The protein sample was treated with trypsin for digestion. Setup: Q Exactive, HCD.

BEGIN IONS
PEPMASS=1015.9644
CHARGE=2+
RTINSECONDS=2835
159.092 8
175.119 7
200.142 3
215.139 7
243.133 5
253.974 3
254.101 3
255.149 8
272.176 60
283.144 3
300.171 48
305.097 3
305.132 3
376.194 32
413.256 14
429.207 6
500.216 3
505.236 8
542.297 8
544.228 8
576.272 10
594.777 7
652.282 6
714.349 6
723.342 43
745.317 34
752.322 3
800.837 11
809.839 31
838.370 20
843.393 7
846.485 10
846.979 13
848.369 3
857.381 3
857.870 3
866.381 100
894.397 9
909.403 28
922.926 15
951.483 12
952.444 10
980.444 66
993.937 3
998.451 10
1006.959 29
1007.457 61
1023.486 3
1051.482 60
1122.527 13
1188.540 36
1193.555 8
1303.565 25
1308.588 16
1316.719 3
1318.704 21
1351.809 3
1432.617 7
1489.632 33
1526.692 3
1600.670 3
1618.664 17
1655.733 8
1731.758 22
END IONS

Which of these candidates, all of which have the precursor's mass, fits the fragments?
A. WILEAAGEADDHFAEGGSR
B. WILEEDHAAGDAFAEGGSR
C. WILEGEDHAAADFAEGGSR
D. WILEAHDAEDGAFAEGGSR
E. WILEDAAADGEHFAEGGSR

Candidate C, WILEGEDHAAADFAEGGSR. Matched b and y ions: 18 for A, 20 for B, 30 for C, 18 for D and 20 for E.

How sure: 0.99
Fragment matches: {"immonium W": 159.092, "y1": 175.119, "internal LE-CO": 215.139, "internal LE": 243.133, "a2": 272.176, "b2": 300.171, "y4": 376.194, "b3": 413.256, "y5": 505.236, "b4": 542.297, "y6": 576.272, "y12^2+": 594.777, "y13^2+": 652.282, "y7": 723.342, "y15^2+": 745.317, "y16-H2O^2+": 800.837, "y16^2+": 809.839, "y8": 838.370, "b7": 843.393, "y17-H2O^2+": 857.381, "y17-NH3^2+": 857.870, "y17^2+": 866.381, "y9": 909.403, "y18^2+": 922.926, "b8": 980.444, "precursor-H2O^2+": 1006.959, "precursor-NH3^2+": 1007.457, "a9": 1023.486, "b9": 1051.482, "b10": 1122.527, "y12": 1188.540, "b11": 1193.555, "y13": 1303.565, "b12": 1308.588, "y14": 1432.617, "y15": 1489.632, "b14": 1526.692, "y16-H2O": 1600.670, "y16": 1618.664, "b15": 1655.733, "y17": 1731.758}